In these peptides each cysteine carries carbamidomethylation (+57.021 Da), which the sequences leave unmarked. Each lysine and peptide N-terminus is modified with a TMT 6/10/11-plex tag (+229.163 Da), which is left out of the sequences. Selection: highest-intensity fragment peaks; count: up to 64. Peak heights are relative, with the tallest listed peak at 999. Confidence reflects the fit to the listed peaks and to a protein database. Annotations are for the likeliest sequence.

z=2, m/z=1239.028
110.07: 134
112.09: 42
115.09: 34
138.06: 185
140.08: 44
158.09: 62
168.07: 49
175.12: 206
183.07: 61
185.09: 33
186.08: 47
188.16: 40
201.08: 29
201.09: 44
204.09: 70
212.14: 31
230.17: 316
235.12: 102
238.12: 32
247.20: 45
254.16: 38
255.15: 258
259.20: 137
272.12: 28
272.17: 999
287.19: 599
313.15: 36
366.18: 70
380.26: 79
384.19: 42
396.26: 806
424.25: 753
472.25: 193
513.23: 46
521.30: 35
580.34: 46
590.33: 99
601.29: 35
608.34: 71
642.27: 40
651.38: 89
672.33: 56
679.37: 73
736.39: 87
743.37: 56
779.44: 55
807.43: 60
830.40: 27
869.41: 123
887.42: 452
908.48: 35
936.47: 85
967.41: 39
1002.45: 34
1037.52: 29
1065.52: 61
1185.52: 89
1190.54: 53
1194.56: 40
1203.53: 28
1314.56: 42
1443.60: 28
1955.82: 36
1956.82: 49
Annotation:
175.12,y1
272.17,y2
472.25,y4
601.29,y5
672.33,y6
743.37,y7
830.40,y8
887.42,y9
1002.45,y10
287.19,b1
424.25,b2
521.30,b3
608.34,b4
679.37,b5
736.39,b6
807.43,b7
936.47,b8
1065.52,b9
1194.56,b10
158.09,y1-NH3
254.16,y2-H2O
255.15,y2-NH3
384.19,y3-NH3
869.41,y9-H2O
1185.52,y13-H3PO4
1314.56,y14-H3PO4
1443.60,y15-H3PO4
1955.82,y21-H3PO4
590.33,b4-H2O
259.20,a1
396.26,a2
580.34,a4
651.38,a5
779.44,a7
908.48,a8
1037.52,a9
185.09,internal PS
201.09,internal AE
235.12,internal HP
272.12,internal AAE
313.15,internal PSAG
513.23,internal PSAGAE
110.07,H immonium
112.09,R-NH3 immonium
230.17,cleaved tag
1956.82,y21-H3PO4 13C
Matches:
  GHPSAGAEEEGGS(ph)DGSAAEAEPR: confident, 99%
Chemical formula: C93[13C]4H151N29[15N]O44P; Calculated monoisotopic mass: 2476.0343 Da; Share of listed intensity explained: 87%; Bonds covered: 19 of 22; Measured neutral mass: 2476.041 Da

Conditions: The sample was obtained from Mus musculus. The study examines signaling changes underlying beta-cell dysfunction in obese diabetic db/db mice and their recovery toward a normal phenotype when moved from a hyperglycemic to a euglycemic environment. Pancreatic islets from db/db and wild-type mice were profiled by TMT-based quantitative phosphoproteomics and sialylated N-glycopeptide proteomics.